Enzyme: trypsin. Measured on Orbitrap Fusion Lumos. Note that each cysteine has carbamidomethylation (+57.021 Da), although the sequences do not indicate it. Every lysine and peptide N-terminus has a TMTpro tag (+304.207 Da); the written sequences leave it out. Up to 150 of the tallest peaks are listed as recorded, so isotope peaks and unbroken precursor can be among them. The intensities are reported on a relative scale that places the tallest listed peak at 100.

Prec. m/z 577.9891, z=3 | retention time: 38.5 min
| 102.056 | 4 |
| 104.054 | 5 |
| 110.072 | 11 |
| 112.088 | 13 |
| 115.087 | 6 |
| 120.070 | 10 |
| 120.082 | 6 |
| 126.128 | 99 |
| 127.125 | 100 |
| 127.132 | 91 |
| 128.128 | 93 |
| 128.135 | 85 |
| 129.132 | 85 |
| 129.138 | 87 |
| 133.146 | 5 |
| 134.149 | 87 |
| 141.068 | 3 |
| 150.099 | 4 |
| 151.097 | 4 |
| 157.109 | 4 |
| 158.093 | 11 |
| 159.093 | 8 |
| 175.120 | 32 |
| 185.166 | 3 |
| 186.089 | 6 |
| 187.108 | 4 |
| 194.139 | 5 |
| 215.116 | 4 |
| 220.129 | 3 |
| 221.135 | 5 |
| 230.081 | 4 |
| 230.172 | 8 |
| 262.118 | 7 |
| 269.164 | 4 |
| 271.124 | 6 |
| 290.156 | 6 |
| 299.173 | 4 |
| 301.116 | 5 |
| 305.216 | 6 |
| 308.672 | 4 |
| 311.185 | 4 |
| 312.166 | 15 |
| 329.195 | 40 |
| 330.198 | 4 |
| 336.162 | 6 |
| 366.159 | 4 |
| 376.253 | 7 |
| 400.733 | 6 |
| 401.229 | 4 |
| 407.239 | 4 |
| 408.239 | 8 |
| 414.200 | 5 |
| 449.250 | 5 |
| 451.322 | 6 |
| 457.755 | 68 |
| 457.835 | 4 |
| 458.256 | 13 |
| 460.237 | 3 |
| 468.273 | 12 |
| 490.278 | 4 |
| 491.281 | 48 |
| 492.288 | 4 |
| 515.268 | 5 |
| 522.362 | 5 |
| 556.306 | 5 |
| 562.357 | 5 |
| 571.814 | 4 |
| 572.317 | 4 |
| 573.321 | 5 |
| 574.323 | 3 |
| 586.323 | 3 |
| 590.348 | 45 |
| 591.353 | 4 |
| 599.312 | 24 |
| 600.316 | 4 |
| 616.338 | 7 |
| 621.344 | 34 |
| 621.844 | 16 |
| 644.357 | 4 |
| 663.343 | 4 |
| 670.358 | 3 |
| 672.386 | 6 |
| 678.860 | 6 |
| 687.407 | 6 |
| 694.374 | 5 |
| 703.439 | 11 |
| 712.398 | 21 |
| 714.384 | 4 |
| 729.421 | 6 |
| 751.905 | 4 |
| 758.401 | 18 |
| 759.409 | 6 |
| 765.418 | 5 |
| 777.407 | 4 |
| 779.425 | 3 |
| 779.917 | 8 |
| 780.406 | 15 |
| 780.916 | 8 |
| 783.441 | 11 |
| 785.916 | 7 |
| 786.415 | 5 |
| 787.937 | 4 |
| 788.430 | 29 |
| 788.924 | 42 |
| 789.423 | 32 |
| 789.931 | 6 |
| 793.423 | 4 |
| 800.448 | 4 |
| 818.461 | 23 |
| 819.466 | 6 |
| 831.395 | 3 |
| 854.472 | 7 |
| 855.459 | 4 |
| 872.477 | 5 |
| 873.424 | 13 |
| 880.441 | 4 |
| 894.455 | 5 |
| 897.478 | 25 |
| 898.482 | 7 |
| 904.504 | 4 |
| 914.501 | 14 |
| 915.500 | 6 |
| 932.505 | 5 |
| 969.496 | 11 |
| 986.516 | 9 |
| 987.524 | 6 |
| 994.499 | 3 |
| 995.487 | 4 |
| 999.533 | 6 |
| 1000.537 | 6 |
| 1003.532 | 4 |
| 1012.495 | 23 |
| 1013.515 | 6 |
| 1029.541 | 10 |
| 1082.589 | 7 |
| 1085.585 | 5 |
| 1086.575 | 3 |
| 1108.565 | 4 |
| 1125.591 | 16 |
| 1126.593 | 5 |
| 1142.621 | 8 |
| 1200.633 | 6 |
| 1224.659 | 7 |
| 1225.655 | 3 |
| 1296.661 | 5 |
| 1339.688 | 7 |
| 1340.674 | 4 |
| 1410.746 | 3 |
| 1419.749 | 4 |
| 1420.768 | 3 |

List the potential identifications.
ADVLDNALMRPGR
Probability: 0.99
Close rivals: none in contention

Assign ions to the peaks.
104.054 (M immonium); 112.088 (R-NH3 immonium); 126.128 (reporter ion); 127.125 (reporter ion); 127.132 (reporter ion); 128.128 (reporter ion); 128.135 (reporter ion); 129.132 (reporter ion); 129.138 (reporter ion); 133.146 (reporter ion); 134.149 (reporter ion); 157.109 (y1-H2O); 158.093 (y1-NH3); 175.120 (y1); 186.089 (internal NA); 215.116 (y2-NH3); 299.173 (internal NAL); 301.116 (internal DNA); 305.216 (cleaved tag); 308.672 (y5++); 311.185 (y3-H2O); 312.166 (y3-NH3); 329.195 (y3); 330.198 (y3 M+1); 376.253 (b1); 400.733 (y7++); 414.200 (internal LDNA); 457.755 (y8++); 458.256 (y8++ M+1); 468.273 (y4-NH3); 491.281 (b2); 492.288 (b2 M+1); 515.268 (y9++); 562.357 (a3); 571.814 (y10++); 572.317 (y10++ M+1); 590.348 (b3); 591.353 (b3 M+1); 599.312 (y5-NH3); 600.316 (y5-NH3 M+1); 616.338 (y5); 621.344 (y11++); 621.844 (y11++ M+1); 678.860 (y12++); 703.439 (b4); 712.398 (y6-NH3); 729.421 (y6); 779.425 (b12++); 783.441 (y7-NH3); 818.461 (b5); 819.466 (b5 M+1); 897.478 (y8-NH3); 898.482 (y8-NH3 M+1); 904.504 (a6); 914.501 (y8); 915.500 (y8 M+1); 932.505 (b6); 986.516 (b7-NH3); 987.524 (b7-NH3 M+1); 1012.495 (y9-NH3); 1029.541 (y9); 1125.591 (y10-NH3); 1126.593 (y10-NH3 M+1); 1142.621 (y10); 1224.659 (y11-NH3); 1225.655 (y11-NH3 M+1); 1339.688 (y12-NH3)

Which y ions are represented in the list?
y1, y3, y5, y6, y7, y8, y9, y10, y11 and y12.

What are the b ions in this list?
b1, b2, b3, b4, b5, b6 and b12.